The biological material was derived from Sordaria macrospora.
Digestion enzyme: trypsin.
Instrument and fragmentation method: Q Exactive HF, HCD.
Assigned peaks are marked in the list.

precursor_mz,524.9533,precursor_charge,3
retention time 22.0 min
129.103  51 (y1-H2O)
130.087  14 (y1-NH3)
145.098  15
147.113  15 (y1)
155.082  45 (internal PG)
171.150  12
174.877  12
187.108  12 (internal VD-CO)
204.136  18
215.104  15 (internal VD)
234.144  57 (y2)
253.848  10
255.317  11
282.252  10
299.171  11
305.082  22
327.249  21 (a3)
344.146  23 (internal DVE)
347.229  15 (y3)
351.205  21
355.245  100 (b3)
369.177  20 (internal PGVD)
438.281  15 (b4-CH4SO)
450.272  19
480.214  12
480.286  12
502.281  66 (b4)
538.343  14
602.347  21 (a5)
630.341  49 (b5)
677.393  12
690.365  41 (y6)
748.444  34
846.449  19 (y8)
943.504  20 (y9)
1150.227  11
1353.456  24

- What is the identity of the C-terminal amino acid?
  Lysine, symbol K.

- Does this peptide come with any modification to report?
  Yes, this peptide carries oxidation on M4.

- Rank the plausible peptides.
  RVVM[+15.9949]QPGVDVEISK (prob. 99%)

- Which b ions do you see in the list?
  b3, b4 and b5.

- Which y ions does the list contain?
  y1, y2, y3, y6, y8 and y9.

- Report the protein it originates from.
  Large ribosomal subunit protein uL6 alpha-beta domain-containing protein (SMACR_04274, A0A8S9A2S4), residues 127 to 140.

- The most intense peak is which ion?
  What appears at m/z 355.245 is b3, namely the first 3 residues (RVV), charge 1+.